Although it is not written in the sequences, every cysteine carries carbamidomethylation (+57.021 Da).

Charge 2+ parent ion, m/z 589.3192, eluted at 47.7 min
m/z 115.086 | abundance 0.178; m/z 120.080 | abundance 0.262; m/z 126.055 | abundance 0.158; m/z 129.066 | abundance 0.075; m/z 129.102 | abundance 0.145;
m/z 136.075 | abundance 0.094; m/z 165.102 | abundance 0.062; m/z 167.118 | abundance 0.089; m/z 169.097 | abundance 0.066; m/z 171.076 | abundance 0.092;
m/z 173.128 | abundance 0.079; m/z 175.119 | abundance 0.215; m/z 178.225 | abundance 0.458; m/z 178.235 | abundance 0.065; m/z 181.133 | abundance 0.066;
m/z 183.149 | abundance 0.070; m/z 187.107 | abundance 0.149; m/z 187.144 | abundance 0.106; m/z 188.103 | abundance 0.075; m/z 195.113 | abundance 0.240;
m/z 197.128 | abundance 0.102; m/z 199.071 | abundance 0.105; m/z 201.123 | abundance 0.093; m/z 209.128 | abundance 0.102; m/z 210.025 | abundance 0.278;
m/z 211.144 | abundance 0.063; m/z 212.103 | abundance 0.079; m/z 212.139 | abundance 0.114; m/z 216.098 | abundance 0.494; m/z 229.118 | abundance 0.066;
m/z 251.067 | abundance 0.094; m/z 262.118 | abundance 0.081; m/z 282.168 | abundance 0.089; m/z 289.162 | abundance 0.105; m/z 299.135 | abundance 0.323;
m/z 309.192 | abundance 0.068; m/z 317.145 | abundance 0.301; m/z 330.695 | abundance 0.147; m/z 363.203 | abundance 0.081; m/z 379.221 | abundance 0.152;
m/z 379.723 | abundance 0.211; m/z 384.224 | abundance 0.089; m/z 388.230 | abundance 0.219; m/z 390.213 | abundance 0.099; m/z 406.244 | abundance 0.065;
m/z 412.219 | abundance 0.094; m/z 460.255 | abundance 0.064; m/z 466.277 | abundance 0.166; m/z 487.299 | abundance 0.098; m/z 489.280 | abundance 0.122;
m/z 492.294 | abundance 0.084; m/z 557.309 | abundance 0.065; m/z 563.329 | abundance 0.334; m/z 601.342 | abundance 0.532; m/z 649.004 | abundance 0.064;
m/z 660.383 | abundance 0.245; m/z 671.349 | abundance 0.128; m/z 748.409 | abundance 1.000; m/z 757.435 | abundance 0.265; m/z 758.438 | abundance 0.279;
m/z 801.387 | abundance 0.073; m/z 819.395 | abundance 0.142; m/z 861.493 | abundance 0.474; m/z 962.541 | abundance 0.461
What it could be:
1. TNTLFNVVNR (prob. 99%)
PTMs: none | Formula: C51H84N16O16 | Error: -1.1 ppm | Explained intensity: 44% | Backbone bonds with an ion: 8 of 9 | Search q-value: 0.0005 | Precursor neutral mass: 1176.624 Da | Residues the ladder does not order: T1-N2
Peaks accounted for:
| m/z | ion |
|---|---|
| 748.409 | y6 |
| 601.342 | y5 |
| 216.098 | b2 |
| 861.493 | y7 |
| 962.541 | y8 |
| 299.135 | b3-H2O |
| 317.145 | b3 |
| 120.080 | Imm-F |
| 388.230 | y3 |
| 175.119 | y1 |
| 199.071 | b2-NH3 |
| 289.162 | y2 |
| 487.299 | y4 |
| 412.219 | b4-H2O |
| 262.118 | internal-FN |
| 188.103 | a2 |
| 460.255 | internal-FNVV |

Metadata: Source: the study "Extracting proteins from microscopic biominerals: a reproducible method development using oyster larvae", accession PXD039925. Organism(s): Magallana hongkongensis. Method development for extracting proteins from microscopic biominerals, using the larval shells of the Hong Kong oyster. Shell proteins were extracted and analysed by bottom-up proteomics to establish a reproducible workflow. Experimental condition: material: larval shell; time: larva. Cleaved with trypsin. Instrument: Orbitrap Fusion Lumos (fragmentation by HCD).